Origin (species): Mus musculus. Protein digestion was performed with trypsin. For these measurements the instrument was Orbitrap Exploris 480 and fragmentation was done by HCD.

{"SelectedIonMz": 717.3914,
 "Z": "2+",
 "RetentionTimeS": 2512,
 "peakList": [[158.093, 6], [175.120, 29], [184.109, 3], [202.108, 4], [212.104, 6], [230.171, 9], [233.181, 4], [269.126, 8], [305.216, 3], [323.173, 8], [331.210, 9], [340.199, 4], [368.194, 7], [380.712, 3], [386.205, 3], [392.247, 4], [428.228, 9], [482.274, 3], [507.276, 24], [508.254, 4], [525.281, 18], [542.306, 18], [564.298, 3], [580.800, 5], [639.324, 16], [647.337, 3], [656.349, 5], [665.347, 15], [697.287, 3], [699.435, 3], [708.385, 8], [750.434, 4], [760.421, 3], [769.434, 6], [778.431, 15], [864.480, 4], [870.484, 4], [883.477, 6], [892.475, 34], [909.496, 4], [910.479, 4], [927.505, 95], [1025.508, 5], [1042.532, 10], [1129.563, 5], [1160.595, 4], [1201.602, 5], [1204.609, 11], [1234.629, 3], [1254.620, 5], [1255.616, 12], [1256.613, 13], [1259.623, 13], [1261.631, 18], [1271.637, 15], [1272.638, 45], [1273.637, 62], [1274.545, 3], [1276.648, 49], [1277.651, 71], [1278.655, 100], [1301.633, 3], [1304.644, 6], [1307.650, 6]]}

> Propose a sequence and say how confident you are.
(+304.21)-SDGTLNPNGVR, very high, 99%

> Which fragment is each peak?
175.12  y1
331.21  y3
542.31  y5
656.35  y6
769.43  y7
870.48  y8
927.51  y9
1042.53  y10
392.25  b1
507.28  b2
564.30  b3
665.35  b4
778.43  b5
892.48  b6
1160.60  b9
158.09  y1-NH3
428.23  y4-NH3
525.28  y5-NH3
639.32  y6-NH3
909.50  y9-H2O
910.48  y9-NH3
1025.51  y10-NH3
647.34  b4-H2O
760.42  b5-H2O
750.43  a5
864.48  a6
708.39  parent-H2O 2+
269.13  internal PNG
368.19  internal PNGV
386.21  internal GTLN
305.22  intact tag

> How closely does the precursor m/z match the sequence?
Theoretical m/z 717.3870; mass error +6.1 ppm.

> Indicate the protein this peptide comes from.
Acetoacetyl-CoA synthetase (Aacs, Q9D2R0), residues 540 to 550.

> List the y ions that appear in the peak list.
y1, y3, y5, y6, y7, y8, y9 and y10.

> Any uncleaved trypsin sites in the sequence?
No site was missed.